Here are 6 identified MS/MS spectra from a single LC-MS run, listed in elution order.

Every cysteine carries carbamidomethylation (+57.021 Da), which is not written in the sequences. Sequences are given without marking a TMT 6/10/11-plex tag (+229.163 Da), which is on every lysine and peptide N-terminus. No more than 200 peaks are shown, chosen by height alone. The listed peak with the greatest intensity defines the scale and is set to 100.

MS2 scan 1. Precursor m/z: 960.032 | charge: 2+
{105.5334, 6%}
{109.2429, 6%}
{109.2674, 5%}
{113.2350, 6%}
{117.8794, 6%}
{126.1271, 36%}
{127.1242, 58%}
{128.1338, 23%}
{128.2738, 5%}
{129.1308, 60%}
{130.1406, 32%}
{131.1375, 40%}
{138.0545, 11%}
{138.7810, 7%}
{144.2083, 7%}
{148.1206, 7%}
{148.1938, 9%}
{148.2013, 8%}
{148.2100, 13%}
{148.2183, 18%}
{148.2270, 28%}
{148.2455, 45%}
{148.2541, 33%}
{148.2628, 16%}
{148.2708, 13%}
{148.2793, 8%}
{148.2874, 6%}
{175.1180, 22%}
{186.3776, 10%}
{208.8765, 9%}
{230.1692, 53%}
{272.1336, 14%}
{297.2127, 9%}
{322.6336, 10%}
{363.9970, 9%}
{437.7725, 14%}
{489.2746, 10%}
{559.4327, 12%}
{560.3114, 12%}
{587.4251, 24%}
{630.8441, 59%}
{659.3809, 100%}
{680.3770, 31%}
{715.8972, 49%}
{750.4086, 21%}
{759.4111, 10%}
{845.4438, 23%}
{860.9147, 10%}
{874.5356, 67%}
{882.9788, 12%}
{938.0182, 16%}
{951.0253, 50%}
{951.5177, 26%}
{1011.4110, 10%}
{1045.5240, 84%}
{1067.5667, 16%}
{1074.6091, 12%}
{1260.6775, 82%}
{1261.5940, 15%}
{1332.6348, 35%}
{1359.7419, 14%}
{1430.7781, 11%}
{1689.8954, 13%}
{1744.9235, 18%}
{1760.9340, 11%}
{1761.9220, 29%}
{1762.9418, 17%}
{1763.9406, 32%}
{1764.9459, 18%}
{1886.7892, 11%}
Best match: KATDAEADVASLNR [0.99]
Formula: C75[13C]8H141N21[15N]2O28
Interpreted peaks: 126.1271 [reporter]; 127.1242 [reporter]; 128.1338 [reporter]; 129.1308 [reporter]; 130.1406 [reporter]; 131.1375 [reporter]; 175.1180 [y1]; 230.1692 [cleaved tag]; 272.1336 [y2-NH3]; 489.2746 [y4]; 559.4327 [a1]; 560.3114 [y5]; 587.4251 [b1]; 630.8441 [b8 2+]; 659.3809 [y6]; 680.3770 [b9 2+]; 715.8972 [b10 2+]; 750.4086 [b11-H2O 2+]; 759.4111 [b11 2+]; 845.4438 [y8]; 874.5356 [b4]; 951.0253 [parent-H2O 2+]; 1045.5240 [y10]; 1074.6091 [b6]; 1260.6775 [b8]; 1261.5940 [y12]; 1332.6348 [y13]; 1359.7419 [b9]; 1430.7781 [b10]; 1744.9235 [b13]

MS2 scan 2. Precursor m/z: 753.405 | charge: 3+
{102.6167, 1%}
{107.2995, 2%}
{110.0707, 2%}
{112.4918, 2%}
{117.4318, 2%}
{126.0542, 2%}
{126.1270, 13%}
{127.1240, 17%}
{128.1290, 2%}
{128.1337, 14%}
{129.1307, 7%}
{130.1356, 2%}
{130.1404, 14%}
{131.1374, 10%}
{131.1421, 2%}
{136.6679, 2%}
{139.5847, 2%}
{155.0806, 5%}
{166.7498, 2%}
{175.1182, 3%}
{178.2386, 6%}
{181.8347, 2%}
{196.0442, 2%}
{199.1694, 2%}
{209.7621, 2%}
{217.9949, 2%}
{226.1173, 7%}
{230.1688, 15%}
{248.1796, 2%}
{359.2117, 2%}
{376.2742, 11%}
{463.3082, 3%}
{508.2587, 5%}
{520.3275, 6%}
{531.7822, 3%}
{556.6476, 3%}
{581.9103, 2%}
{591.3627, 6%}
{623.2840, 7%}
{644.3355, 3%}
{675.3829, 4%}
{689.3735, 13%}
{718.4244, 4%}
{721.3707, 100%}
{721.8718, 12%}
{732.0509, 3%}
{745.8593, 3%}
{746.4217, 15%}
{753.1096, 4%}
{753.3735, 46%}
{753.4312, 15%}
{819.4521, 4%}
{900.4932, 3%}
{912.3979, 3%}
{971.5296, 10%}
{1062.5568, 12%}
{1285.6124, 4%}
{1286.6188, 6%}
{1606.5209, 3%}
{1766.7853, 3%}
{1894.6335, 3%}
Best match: SSLTGAPGAPGAPSSAEAGSK [0.90]
Formula: C90[13C]8H162N24[15N]2O34; Species: Felis catus
Interpreted peaks: 126.1270 [reporter]; 127.1240 [reporter]; 128.1290 [reporter]; 128.1337 [reporter]; 129.1307 [reporter]; 130.1356 [reporter]; 130.1404 [reporter]; 131.1374 [reporter]; 131.1421 [reporter]; 226.1173 [internal-GAP]; 230.1688 [cleaved tag]; 376.2742 [y1]; 463.3082 [y2]; 520.3275 [y3]; 531.7822 [y9 2+]; 591.3627 [y4]; 644.3355 [y12 2+]; 675.3829 [b5]; 718.4244 [a6]; 746.4217 [b6]; 900.4932 [b8]; 971.5296 [b9]; 1062.5568 [y9]

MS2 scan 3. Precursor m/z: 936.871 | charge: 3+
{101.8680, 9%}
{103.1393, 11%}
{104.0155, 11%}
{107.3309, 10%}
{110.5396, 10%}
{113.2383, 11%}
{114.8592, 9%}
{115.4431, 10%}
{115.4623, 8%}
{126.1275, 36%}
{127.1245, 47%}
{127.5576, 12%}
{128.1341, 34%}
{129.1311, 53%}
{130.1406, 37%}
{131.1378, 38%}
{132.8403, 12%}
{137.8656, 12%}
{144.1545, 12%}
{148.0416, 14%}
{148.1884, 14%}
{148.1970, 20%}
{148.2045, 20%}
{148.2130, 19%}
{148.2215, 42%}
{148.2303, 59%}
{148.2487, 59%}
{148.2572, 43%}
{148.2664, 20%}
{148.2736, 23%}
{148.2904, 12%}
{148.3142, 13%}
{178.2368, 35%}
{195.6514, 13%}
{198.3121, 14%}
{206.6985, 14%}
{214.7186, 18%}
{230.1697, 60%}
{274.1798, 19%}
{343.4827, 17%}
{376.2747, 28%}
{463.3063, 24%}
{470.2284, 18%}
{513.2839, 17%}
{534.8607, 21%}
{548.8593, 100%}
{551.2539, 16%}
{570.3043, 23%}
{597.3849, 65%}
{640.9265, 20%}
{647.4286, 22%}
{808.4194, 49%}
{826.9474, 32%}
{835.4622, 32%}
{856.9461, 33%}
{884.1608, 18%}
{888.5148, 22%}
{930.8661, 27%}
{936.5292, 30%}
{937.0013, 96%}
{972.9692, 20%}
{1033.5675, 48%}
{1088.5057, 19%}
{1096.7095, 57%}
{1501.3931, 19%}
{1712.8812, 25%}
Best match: GPELLKPPPASTEPSSDLASK [0.90]
Formula: C117[13C]12H213N26[15N]3O39
Interpreted peaks: 126.1275 [reporter]; 127.1245 [reporter]; 128.1341 [reporter]; 129.1311 [reporter]; 130.1406 [reporter]; 131.1378 [reporter]; 230.1697 [cleaved tag]; 376.2747 [y1]; 463.3063 [y2]; 513.2839 [b3]; 548.8593 [b6 2+]; 597.3849 [b7 2+]; 647.4286 [y4]; 808.4194 [y14 2+]; 856.9461 [y15 2+]; 888.5148 [b13 2+]; 930.8661 [parent-H2O 3+]; 1033.5675 [y8]; 1096.7095 [b6]; 1712.8812 [y15]

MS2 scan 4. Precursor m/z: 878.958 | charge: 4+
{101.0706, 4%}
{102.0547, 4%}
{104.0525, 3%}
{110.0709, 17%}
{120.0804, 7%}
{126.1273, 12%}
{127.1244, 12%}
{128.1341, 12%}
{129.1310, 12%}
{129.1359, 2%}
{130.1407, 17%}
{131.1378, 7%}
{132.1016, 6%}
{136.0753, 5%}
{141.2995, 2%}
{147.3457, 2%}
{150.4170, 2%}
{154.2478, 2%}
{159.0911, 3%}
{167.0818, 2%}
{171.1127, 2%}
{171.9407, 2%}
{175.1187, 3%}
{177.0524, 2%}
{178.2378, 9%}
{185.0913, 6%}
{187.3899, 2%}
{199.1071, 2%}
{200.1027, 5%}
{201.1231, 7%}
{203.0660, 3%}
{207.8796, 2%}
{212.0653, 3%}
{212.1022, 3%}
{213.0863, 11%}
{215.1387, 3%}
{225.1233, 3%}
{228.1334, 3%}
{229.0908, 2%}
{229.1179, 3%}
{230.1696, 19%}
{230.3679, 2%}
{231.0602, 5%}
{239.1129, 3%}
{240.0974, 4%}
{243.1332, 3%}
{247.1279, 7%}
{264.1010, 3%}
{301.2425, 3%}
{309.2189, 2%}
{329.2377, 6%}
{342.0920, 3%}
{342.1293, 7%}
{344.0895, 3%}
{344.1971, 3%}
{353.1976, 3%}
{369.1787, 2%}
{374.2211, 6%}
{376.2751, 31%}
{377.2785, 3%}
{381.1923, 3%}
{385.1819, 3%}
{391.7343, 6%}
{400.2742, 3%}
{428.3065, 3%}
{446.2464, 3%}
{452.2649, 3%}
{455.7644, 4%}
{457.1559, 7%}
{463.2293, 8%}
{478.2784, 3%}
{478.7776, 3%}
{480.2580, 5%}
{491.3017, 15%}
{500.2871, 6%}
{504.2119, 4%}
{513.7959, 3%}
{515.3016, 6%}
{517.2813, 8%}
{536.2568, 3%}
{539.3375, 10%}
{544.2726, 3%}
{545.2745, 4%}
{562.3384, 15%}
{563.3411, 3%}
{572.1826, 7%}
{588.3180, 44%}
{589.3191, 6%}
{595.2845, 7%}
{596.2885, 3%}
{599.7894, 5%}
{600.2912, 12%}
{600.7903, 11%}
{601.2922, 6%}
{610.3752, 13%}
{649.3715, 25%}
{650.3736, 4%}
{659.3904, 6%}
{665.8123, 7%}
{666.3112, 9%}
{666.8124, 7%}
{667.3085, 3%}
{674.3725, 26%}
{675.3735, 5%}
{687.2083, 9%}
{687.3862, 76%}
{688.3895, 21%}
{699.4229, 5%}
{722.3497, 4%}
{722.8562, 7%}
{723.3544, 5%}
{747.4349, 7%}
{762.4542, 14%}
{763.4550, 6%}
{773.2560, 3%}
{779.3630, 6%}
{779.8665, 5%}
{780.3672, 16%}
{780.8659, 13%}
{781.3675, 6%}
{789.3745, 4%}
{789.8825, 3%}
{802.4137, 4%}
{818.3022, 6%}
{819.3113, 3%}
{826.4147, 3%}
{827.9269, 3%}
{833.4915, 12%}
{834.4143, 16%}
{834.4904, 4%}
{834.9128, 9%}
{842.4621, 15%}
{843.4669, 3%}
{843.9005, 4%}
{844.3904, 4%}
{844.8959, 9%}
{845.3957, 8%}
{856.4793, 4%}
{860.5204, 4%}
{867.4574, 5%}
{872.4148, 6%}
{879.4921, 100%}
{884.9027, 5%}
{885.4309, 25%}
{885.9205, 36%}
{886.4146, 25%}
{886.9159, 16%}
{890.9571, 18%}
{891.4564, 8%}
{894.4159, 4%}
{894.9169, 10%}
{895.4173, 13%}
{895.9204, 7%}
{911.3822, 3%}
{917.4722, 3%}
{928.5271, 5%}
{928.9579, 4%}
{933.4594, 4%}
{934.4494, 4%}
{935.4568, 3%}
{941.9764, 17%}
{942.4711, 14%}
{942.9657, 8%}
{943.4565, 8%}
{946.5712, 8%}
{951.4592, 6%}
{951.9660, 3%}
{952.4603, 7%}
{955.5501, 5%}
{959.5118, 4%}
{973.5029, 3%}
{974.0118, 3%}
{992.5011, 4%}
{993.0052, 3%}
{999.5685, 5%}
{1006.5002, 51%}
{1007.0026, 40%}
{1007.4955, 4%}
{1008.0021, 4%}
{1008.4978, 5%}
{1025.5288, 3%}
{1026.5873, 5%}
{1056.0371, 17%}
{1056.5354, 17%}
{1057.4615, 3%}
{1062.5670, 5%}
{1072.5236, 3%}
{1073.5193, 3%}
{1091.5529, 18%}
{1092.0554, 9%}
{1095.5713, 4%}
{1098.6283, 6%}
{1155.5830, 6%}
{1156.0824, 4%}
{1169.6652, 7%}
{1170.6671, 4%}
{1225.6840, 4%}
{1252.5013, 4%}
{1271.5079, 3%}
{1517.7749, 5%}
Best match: SEAAVPPWVDSNDEETIQQQILALSADK [0.90]
Formula: C148[13C]8H248N36[15N]2O53; Species: Felis catus
Interpreted peaks: 101.0706 [Imm-Q]; 102.0547 [Imm-E]; 126.1273 [reporter]; 127.1244 [reporter]; 128.1341 [reporter]; 129.1310 [reporter]; 129.1359 [reporter]; 130.1407 [reporter]; 131.1378 [reporter]; 159.0911 [Imm-W]; 230.1696 [cleaved tag]; 376.2751 [y1]; 377.2785 [y1 M+1]; 381.1923 [internal-PPW]; 385.1819 [internal-QQQ]; 446.2464 [b2]; 480.2580 [internal-VPPW]; 491.3017 [y2]; 517.2813 [b3]; 562.3384 [y3]; 563.3411 [y3 M+1]; 588.3180 [b4]; 589.3191 [b4 M+1]; 595.2845 [internal-PPWVD]; 596.2885 [internal-PPWVD M+1]; 649.3715 [y4]; 650.3736 [y4 M+1]; 659.3904 [a5]; 687.3862 [b5]; 688.3895 [b5 M+1]; 762.4542 [y5]; 763.4550 [y5 M+1]; 833.4915 [y6]; 834.4904 [y6 M+1]; 946.5712 [y7]
Likely also present: VADALTQAVAHMDDLPTAMSALSDLHAYK/4 at m/z 879.21, with 400.2742 [b2]; 515.3016 [b3]; 539.3375 [y2]; 610.3752 [y3]; 699.4229 [b5]; 747.4349 [y4]; 860.5204 [y5]; 928.5271 [b7]; 999.5685 [b8]; 1098.6283 [b9]; 1169.6652 [b10]

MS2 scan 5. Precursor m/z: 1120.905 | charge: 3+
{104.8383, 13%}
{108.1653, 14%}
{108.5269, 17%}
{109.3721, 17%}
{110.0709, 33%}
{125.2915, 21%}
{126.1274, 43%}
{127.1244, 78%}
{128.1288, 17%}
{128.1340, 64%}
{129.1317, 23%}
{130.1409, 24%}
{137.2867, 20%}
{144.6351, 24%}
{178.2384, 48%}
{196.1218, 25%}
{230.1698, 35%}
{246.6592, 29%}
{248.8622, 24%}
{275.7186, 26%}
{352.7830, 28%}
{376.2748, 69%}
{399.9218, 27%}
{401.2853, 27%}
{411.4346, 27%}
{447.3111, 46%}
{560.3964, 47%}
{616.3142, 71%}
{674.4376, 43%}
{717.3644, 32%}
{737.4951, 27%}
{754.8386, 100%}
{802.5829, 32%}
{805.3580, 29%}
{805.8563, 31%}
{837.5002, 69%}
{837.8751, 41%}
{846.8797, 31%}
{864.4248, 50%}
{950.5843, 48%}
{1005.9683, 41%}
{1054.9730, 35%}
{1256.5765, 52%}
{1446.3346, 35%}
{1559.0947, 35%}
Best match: AEADTFMFGGHDTTASGLSWVLYNLAK [0.90]
Formula: C147[13C]8H232N34[15N]2O45S
Interpreted peaks: 110.0709 [Imm-H]; 126.1274 [reporter]; 127.1244 [reporter]; 128.1288 [reporter]; 128.1340 [reporter]; 129.1317 [reporter]; 130.1409 [reporter]; 230.1698 [cleaved tag]; 376.2748 [y1]; 447.3111 [y2]; 560.3964 [y3]; 616.3142 [b4]; 674.4376 [y4]; 717.3644 [b5]; 754.8386 [b12 2+]; 805.3580 [b13 2+]; 805.8563 [b13 2+ M+1]; 837.5002 [y5]; 846.8797 [b14-H2O 2+]; 864.4248 [b6]; 950.5843 [y6]; 1256.5765 [b10]

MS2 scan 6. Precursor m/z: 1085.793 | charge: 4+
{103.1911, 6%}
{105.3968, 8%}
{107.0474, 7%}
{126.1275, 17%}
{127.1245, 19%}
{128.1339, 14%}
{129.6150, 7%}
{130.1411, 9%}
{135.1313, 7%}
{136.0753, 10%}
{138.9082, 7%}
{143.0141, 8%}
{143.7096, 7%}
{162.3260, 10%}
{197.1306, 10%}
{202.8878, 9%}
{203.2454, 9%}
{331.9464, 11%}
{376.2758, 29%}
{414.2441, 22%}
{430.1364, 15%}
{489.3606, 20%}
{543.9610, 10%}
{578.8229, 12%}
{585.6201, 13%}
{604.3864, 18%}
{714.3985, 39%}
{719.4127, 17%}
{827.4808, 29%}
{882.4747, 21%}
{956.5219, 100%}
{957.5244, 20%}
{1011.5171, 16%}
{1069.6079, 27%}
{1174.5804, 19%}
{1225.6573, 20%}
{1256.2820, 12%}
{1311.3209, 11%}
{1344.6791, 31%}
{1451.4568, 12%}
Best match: QIQDLEISSVEVDPCGDAQAAAEGAVLGLYEYDDLK [0.90]
Formula: C183[13C]8H301N43[15N]2O67S; Species: Felis catus
Interpreted peaks: 126.1275 [reporter]; 127.1245 [reporter]; 128.1339 [reporter]; 130.1411 [reporter]; 136.0753 [Imm-Y]; 376.2758 [y1]; 430.1364 [internal-DPCG]; 489.3606 [y2]; 604.3864 [y3]; 714.3985 [b4]; 719.4127 [y4]; 827.4808 [b5]; 882.4747 [y5]; 956.5219 [b6]; 957.5244 [b6 M+1]; 1011.5171 [y6]; 1069.6079 [b7]; 1174.5804 [y7]; 1225.6573 [b9-H2O]; 1344.6791 [y9]

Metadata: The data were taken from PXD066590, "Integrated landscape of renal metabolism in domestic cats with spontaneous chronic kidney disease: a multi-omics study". Organism: Felis catus. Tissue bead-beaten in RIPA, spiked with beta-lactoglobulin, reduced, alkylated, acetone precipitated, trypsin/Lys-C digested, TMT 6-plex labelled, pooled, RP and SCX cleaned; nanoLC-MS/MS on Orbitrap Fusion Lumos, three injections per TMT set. Sample details: material: kidney cortex. Proteins were digested with trypsin. The mass spectrometer was Orbitrap Fusion Lumos.